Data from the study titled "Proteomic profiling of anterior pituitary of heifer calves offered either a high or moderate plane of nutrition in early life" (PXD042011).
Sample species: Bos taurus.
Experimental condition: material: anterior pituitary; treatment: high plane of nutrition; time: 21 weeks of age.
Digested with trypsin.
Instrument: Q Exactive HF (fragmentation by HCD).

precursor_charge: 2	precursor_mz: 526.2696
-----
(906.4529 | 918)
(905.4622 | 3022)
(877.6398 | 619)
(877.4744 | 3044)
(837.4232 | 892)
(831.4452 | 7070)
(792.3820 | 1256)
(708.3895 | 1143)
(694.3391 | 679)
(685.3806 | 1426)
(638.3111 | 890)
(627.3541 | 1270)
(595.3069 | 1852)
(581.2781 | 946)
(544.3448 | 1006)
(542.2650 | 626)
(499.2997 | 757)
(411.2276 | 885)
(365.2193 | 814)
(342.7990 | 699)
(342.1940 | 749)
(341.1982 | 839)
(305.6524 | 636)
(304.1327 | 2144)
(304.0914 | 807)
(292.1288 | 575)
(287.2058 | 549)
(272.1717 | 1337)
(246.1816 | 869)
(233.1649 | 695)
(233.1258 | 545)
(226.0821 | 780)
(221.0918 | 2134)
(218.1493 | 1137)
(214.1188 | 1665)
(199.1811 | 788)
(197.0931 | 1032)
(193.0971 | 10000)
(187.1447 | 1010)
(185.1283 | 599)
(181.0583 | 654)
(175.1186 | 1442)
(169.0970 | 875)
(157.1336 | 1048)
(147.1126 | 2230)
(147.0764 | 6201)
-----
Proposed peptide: GYGFRGPGLQ (very strong, 99%)
Mods: none
Molecular formula: C48H70N14O13
Calculated monoisotopic mass: 1050.5247 Da
Intensity explained: 46%
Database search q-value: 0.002
Source protein: Chromogranin-A (CHGA, P05059)
Protein positions: 372-381
Cleavage: one end was not made by the enzyme
Stretches of unproven order: G1-Y2, G3-F4, P7-G8
Assigned peaks: 147.0764 = y1, 193.0971 = a2, 221.0918 = b2, 581.2781 = b5, 627.3541 = y6, 638.3111 = b6, 792.3820 = b8, 831.4452 = y8, 905.4622 = b9